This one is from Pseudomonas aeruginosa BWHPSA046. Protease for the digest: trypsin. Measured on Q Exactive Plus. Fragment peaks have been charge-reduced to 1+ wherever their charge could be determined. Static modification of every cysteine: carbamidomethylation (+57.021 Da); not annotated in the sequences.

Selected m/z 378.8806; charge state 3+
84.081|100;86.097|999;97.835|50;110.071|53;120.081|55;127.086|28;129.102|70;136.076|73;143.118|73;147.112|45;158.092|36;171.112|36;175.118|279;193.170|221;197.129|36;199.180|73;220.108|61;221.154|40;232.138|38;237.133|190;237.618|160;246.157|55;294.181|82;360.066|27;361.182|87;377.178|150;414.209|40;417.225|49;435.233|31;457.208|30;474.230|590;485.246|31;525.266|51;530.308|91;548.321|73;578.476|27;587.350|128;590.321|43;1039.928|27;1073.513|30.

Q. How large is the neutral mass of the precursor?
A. Computed: 1133.620 Da. Method: (m/z − 1.00728) × 3.

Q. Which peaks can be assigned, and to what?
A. 175.118 is y1 | 377.178 is y3 | 474.230 is y4 | 237.618 is y4²⁺ | 237.133 is b2 | 435.233 is b4 | 548.321 is b5 | 158.092 is y1-NH3 | 417.225 is b4-H2O | 530.308 is b5-H2O | 86.097 is imm. L/I | 110.071 is imm. H

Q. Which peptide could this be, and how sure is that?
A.
- VHPTLIPSDR 99%

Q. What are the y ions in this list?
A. y1, y3 and y4.

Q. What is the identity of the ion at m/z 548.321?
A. mz=548.321; ion=b5; description=the first 5 residues (VHPTL), charge 1+

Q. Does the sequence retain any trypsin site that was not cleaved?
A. It has none.